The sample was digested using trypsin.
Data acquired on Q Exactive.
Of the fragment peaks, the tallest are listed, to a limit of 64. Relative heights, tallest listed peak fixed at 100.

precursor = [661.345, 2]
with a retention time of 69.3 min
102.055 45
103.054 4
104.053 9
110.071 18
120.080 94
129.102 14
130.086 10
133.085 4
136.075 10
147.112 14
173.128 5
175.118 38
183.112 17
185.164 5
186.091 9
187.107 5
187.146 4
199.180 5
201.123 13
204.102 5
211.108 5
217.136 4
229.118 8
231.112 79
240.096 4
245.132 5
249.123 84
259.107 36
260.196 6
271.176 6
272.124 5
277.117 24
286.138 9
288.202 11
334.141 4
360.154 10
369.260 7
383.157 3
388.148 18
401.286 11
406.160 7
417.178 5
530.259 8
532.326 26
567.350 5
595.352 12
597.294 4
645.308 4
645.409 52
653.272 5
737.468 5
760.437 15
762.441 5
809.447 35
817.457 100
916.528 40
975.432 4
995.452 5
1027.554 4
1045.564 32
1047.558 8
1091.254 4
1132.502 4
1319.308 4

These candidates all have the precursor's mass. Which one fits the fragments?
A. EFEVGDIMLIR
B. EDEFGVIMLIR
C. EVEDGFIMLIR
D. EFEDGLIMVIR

Option A.

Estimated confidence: 0.99
Labelled peaks:
817.457  y7
120.080  imm F
249.123  a2
645.409  y5
102.055  a1
916.528  y8
175.118  y1
259.107  b2-H2O
1045.564  y9
532.326  y4
277.117  b2
388.148  b3-H2O
760.437  y6
201.123  int EV-CO
288.202  y2
401.286  y3
360.154  int DIM
104.053  imm M
286.138  int EVG
229.118  int EV
406.160  b3
271.176  y2-NH3
417.178  int GDIM
245.132  int IM
272.124  int VGD
211.108  int EV-H2O
1027.554  y9-H2O
217.136  int IM-CO